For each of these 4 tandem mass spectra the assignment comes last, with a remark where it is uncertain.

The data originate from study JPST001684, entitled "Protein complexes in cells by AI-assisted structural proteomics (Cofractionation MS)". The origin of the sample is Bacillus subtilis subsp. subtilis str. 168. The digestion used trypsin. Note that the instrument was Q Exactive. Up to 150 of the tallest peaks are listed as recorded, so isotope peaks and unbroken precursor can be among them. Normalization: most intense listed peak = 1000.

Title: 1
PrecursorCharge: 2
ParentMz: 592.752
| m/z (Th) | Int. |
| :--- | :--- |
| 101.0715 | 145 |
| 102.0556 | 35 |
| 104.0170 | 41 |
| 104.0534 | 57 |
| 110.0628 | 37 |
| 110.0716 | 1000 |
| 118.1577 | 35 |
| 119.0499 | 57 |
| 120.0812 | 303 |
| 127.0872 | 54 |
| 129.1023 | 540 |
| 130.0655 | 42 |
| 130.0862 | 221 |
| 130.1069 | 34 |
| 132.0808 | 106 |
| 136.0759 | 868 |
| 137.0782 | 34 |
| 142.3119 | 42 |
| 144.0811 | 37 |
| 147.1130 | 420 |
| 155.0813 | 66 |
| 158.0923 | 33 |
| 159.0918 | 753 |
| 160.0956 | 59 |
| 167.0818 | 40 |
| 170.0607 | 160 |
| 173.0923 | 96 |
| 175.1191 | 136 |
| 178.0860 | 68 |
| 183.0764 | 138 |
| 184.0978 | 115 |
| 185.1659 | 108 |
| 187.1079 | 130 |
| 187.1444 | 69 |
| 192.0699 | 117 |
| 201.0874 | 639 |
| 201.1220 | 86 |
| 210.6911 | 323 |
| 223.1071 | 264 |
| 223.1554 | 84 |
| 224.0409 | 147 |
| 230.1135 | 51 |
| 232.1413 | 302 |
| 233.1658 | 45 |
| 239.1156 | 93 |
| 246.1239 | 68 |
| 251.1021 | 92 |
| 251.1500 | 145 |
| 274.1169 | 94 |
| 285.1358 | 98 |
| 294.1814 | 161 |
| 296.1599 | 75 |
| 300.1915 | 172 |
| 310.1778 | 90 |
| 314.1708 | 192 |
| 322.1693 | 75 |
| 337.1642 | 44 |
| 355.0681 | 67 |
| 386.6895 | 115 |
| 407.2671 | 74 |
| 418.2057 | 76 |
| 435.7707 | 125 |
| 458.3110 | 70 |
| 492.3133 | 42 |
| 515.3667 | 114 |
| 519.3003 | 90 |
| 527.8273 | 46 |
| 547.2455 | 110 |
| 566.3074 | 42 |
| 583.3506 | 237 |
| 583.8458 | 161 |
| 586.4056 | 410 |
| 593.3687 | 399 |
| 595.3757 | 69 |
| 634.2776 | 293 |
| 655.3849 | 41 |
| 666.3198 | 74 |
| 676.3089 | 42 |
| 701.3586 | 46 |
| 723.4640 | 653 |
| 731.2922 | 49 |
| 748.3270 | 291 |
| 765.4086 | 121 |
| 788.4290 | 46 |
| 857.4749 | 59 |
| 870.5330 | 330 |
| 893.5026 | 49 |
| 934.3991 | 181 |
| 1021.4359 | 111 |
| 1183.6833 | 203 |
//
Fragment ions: 102.0556: E immonium; 136.0759: Y immonium; 137.0782: Y immonium isotope; 158.0923: y1-NH3; 159.0918: W immonium; 160.0956: W immonium isotope; 175.1191: y1; 223.1071: a2; 232.1413: y2; 251.1021: b2; 418.2057: y4; 547.2455: y5; 634.2776: y6; 731.2922: y7-NH3; 748.3270: y7; 934.3991: y8; 1021.4359: y9
Proposed peptides:
- YSWNSEADGR	firm, 99%

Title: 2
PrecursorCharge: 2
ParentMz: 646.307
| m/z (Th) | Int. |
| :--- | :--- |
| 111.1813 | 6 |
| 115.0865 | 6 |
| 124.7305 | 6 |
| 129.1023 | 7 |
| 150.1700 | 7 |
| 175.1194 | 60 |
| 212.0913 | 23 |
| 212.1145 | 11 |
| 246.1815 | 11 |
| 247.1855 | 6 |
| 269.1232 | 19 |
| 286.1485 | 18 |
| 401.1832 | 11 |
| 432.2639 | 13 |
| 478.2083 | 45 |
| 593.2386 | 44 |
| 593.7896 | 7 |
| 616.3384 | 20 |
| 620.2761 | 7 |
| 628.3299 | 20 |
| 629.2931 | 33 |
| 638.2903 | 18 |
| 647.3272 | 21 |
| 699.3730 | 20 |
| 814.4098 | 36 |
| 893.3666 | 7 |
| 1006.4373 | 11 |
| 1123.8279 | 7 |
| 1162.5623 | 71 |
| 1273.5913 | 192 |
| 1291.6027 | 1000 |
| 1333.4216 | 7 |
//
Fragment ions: 175.1194: y1; 269.1232: b2-NH3; 286.1485: b2; 478.2083: y3; 593.2386: y4; 699.3730: b6; 814.4098: b7; 893.3666: y7; 1162.5623: y9; 1291.6027: precursor
Proposed peptides:
- ERLGKDDC[+71.0371]ER	good, 90%

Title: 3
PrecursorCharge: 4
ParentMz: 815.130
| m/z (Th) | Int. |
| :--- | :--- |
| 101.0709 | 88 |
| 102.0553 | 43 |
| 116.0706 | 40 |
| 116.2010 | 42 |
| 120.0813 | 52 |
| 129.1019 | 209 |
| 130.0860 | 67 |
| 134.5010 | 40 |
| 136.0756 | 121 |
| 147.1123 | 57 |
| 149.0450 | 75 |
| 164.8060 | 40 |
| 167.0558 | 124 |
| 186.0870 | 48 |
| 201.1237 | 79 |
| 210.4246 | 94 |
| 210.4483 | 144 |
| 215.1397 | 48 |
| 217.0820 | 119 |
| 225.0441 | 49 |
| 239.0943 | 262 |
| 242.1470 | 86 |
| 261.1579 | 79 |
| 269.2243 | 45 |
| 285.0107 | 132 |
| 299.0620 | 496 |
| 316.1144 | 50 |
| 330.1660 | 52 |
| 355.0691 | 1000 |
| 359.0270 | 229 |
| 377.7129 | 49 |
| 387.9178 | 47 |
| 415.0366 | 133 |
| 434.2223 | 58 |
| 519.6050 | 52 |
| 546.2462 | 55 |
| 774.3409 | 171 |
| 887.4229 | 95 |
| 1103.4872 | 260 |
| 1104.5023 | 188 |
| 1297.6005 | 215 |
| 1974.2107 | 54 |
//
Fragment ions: 101.0709: Q immonium; 102.0553: E immonium; 120.0813: F immonium; 129.1019: y1-H2O; 130.0860: y1-NH3; 136.0756: Y immonium; 147.1123: y1; 242.1470: int(ALG); 316.1144: int(EDA); 330.1660: int(LTD); 434.2223: y4; 774.3409: b7; 887.4229: b8; 1103.4872: b10; 1297.6005: y12
Proposed peptides:
- SGEHYTVLTDIQGMEDALGDMDFKVAGTEK	tentative, 60%
- something unlisted	tentative, 40%

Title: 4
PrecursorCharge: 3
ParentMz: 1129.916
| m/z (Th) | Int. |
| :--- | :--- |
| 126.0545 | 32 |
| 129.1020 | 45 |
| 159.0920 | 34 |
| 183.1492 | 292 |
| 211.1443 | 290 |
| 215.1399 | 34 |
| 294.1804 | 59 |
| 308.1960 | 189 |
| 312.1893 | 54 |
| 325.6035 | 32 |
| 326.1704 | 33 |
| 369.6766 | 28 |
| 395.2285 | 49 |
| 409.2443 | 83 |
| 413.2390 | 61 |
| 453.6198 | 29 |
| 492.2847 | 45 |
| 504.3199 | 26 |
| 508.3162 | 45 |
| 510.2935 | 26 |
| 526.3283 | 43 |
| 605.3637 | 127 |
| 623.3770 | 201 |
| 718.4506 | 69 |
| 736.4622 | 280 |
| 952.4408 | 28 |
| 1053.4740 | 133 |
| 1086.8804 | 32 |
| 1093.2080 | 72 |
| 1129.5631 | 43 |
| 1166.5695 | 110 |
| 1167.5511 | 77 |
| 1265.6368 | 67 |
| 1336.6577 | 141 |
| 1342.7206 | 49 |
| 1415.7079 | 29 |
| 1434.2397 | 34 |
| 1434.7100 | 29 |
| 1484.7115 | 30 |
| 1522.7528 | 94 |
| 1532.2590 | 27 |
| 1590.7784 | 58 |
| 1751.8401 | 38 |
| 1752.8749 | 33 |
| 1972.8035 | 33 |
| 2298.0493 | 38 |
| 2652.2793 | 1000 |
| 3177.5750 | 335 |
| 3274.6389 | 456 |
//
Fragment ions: 129.1020: y1-H2O; 159.0920: W immonium; 183.1492: a2; 211.1443: b2; 215.1399: int(LT); 294.1804: y2; 308.1960: b3; 312.1893: int(PLT); 409.2443: int(PPLT); 413.2390: int(PLTT); 504.3199: b5-H2O; 510.2935: int(PPLTT); 605.3637: b6-H2O; 623.3770: b6; 718.4506: b7-H2O; 736.4622: b7; 952.4408: y7; 1053.4740: y8; 1166.5695: y9; 1265.6368: y10; 1336.6577: y11; 1522.7528: y12; 1532.2590: y28-NH3++; 1751.8401: y14; 2652.2793: y24; 3177.5750: y29; 3274.6389: y30
Proposed peptides:
- IPPLTTIPTTAGTGSEVTQWAVITDEEREFK	good, 90%